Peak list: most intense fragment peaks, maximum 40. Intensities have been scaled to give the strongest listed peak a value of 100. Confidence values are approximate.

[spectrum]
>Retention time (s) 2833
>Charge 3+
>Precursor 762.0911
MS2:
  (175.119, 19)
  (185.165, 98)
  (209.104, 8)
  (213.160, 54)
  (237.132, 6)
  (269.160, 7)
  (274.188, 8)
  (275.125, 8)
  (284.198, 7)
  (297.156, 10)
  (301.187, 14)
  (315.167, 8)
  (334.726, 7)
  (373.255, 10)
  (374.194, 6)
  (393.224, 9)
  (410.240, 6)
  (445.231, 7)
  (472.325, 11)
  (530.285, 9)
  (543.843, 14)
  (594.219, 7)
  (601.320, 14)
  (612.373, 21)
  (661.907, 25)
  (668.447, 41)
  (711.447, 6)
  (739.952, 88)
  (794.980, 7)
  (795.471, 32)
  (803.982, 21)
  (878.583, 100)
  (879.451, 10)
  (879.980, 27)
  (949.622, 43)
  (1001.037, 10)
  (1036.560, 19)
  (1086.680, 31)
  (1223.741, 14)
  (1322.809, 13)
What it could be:
1. LVAGSVC[Trioxidation]QGVVHHAPLPVVVVR, 0.85
2. something else, 0.15
Elemental formula: C101H170N30O28S; Mass error: -0.3 ppm; Intensity explained: 87%; Bonds covered: 15 of 21; Protein's organism: Frankia alni; Residues the ladder does not order: L1-V2, G4-C7, P15-L16, P17-V18
Peaks accounted for: 175.119: y_1, 274.188: y_2, 373.255: y_3, 472.325: y_4, 668.447: y_6, 334.726: y_6++, 878.583: y_8, 949.622: y_9, 1086.680: y_10, 543.843: y_10++, 1223.741: y_11, 612.373: y_11++, 1322.809: y_12, 661.907: y_12++, 711.447: y_13++, 739.952: y_14++, 803.982: y_15++, 1001.037: y_19++, 1036.560: y_20++, 213.160: b_2, 284.198: b_3, 795.471: y_15-NH3++, 410.240: b_5-H2O, 185.165: a_2, 209.104: int. HA, 275.125: int. HH, 315.167: int. VAGS, 374.194: int. VHH, 393.224: int. GVVH, 445.231: int. VHHA

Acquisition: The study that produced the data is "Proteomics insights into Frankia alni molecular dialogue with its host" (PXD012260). The sample comes from Frankia alni ACN14a. Sample conditions: strain: ACN14a. enzyme=trypsin. Acquired on Q Exactive.